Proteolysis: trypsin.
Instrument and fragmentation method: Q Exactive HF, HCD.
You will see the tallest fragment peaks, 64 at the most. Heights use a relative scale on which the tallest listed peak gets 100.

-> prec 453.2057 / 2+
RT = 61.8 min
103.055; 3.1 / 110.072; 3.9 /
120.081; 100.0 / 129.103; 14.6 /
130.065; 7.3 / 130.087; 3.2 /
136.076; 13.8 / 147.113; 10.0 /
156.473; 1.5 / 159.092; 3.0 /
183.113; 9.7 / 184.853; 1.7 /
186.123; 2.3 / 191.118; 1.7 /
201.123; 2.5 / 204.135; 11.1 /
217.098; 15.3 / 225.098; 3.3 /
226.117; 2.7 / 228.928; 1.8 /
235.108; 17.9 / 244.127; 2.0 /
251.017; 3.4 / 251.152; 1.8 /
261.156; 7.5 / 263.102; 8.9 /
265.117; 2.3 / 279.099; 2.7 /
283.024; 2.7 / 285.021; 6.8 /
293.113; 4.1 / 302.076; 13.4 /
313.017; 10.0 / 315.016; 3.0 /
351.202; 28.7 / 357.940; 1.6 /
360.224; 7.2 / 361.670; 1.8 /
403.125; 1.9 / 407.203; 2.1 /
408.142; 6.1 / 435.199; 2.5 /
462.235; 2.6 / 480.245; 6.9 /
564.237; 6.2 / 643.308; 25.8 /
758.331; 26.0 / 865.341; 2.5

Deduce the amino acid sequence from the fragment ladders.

The precursor at m/z 453.2057 with charge 2+ has a neutral mass of 904.397 Da.

Beginning at water plus a proton (19.018), read the y ions from the C-terminus:
y1 147.113: +128.095 = K
y2 204.135: +57.022 = G
y3 351.202: +147.067 = F
y4 480.245: +129.043 = E
y5 643.308: +163.063 = Y
y6 758.331: +115.023 = D
What is left from the last y ion to MH+: 147.07 = F

The peptide matched here is FDYEFGK; its mass is calculated as 904.397 Da.

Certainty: 0.99
Annotation: 120.081 [immonium F] | 351.202 [y3+] | 758.331 [y6+] | 643.308 [y5+] | 235.108 [a2+] | 129.103 [y1-H2O+] | 136.076 [immonium Y] | 204.135 [y2+] | 147.113 [y1+] | 263.102 [b2+] | 480.245 [y4+] | 408.142 [internal DYE] | 293.113 [internal YE] | 130.087 [y1-NH3+] | 279.099 [internal DY] | 462.235 [y4-H2O+] | 265.117 [internal YE-CO] | 186.123 [y2-H2O+]